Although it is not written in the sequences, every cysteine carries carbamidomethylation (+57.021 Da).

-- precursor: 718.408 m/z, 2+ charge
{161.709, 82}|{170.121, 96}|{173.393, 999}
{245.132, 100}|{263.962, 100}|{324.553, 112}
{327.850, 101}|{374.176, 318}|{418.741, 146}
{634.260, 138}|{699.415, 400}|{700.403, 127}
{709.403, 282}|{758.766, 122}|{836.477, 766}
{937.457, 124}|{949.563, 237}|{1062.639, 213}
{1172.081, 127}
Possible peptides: {"MLELLHSQPLVR": 0.90}
Mods: none; Chemical formula: C64H110N18O17S; Calculated monoisotopic mass: 1434.8017 Da; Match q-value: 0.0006; Species: Ferrimicrobium acidiphilum; Order not fixed by the main ion series: M1-L2, S7-R12
Fragment annotation: y6 (699.415); y7 (836.477); y7^2 (418.741); y8 (949.563); y9 (1062.639); b2 (245.132); b3 (374.176); precursor-18^2 (709.403)

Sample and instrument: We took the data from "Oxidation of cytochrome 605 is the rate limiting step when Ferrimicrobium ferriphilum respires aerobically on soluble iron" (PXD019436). The origin of the sample is Ferrimicrobium acidiphilum DSM 19497. The sample: run type: fraction series; strain: DSM 19497; material: cells; fraction: basic reverse phase fraction 03. The protease here was trypsin. The instrument was Orbitrap Fusion, and the fragmentation method was HCD.